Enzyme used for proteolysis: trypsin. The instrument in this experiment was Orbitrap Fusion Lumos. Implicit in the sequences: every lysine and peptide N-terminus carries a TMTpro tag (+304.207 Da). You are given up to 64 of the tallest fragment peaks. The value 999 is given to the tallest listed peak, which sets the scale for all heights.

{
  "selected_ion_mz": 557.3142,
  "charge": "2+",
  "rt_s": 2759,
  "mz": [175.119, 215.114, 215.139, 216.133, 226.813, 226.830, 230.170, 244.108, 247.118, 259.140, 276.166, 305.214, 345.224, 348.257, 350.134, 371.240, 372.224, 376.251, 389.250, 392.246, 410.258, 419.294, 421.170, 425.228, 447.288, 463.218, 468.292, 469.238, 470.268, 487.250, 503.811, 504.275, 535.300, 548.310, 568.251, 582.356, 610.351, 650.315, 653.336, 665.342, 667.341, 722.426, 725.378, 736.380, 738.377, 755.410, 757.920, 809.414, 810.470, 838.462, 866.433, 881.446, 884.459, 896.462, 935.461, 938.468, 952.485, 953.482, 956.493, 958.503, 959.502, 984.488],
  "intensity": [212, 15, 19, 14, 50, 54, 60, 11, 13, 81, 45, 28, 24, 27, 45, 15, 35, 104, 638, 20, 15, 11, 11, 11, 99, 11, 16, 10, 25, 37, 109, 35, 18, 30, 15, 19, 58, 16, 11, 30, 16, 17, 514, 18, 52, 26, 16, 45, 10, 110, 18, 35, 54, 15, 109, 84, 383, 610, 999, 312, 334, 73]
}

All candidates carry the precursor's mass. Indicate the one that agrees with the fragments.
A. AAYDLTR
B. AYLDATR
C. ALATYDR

A; AAYDLTR. b and y ion matches: 11 for A, 5 for B and 3 for C.

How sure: very strong
Marked peaks: 175.119 [y1] | 276.166 [y2] | 389.250 [y3] | 504.275 [y4] | 667.341 [y5] | 738.377 [y6] | 376.251 [b1] | 447.288 [b2] | 610.351 [b3] | 725.378 [b4] | 838.462 [b5] | 259.140 [y2-NH3] | 371.240 [y3-H2O] | 372.224 [y3-NH3] | 487.250 [y4-NH3] | 650.315 [y5-NH3] | 348.257 [a1] | 419.294 [a2] | 582.356 [a3] | 810.470 [a5] | 548.310 [precursor-H2O^2] | 350.134 [internal-AYD] | 463.218 [internal-AYDL] | 305.214 [tag ion]